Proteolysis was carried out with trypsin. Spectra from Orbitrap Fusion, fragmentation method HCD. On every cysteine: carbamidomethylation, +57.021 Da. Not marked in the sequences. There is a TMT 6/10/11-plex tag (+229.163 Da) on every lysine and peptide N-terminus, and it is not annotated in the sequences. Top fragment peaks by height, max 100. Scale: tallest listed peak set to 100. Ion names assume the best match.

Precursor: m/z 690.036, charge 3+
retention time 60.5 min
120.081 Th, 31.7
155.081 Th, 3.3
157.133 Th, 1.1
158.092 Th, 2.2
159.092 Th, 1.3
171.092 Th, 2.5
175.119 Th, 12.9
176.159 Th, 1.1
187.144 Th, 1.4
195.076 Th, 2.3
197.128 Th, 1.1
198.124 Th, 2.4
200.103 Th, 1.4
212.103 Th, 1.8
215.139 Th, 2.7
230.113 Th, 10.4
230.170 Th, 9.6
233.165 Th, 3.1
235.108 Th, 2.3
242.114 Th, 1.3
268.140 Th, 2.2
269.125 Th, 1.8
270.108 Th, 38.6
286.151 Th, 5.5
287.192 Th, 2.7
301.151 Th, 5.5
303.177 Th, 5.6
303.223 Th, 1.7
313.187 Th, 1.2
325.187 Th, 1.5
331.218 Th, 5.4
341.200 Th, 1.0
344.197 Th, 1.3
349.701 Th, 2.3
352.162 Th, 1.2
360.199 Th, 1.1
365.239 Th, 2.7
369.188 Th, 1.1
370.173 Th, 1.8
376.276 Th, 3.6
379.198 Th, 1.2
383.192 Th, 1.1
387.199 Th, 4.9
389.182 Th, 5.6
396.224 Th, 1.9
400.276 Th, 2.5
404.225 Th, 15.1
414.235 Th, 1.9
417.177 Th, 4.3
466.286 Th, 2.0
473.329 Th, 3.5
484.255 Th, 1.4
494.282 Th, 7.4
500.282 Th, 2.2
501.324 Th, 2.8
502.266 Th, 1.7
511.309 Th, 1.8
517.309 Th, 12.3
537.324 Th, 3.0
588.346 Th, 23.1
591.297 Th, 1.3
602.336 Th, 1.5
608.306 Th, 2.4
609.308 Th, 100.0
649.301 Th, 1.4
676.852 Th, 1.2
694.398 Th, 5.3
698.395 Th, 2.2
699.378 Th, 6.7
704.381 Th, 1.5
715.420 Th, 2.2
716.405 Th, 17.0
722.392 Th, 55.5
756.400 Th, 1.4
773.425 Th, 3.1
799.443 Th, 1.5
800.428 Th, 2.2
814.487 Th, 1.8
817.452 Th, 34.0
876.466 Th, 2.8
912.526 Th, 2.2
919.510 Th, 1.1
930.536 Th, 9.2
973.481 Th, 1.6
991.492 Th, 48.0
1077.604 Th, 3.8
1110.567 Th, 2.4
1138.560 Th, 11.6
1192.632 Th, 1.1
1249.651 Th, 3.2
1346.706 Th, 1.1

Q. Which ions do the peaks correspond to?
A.
immonium F 120.081
int(PG) 155.081
y1-NH3+ 158.092
y1+ 175.119
int(LT-CO) 187.144
int(LT-H2O) 197.128
int(QA) 200.103
int(TQ-H2O) 212.103
int(LT) 215.139
int(TQ) 230.113
intact tag 230.170
int(PGD) 270.108
y2-NH3+ 286.151
int(TQA) 301.151
y2+ 303.177
a1+ 303.223
int(QAL) 313.187
b1+ 331.218
y6-H2O++ 349.701
int(DLPG) 383.192
y3-NH3+ 387.199
y3+ 404.225
int(LTQA) 414.235
int(PGDF) 417.177
a2+ 466.286
b2+ 494.282
y4-NH3+ 500.282
y4+ 517.309
y5+ 588.346
b3-H2O+ 591.297
b3+ 609.308
a4+ 694.398
y6-H2O+ 698.395
y6-NH3+ 699.378
b4-H2O+ 704.381
y6+ 716.405
b4+ 722.392
y7-H2O+ 799.443
y7-NH3+ 800.428
y7+ 817.452
b6+ 876.466
y8-H2O+ 912.526
y8+ 930.536
b7-H2O+ 973.481
b7+ 991.492
y9+ 1077.604
a8+ 1110.567
b8+ 1138.560
y10+ 1192.632
y11+ 1249.651
y12+ 1346.706

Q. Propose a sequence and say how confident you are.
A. TYDLPGDFLTQALTQR (99%)

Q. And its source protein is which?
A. E3 UFM1-protein ligase 1 (Ufl1, B2GV24), residues 145 to 160.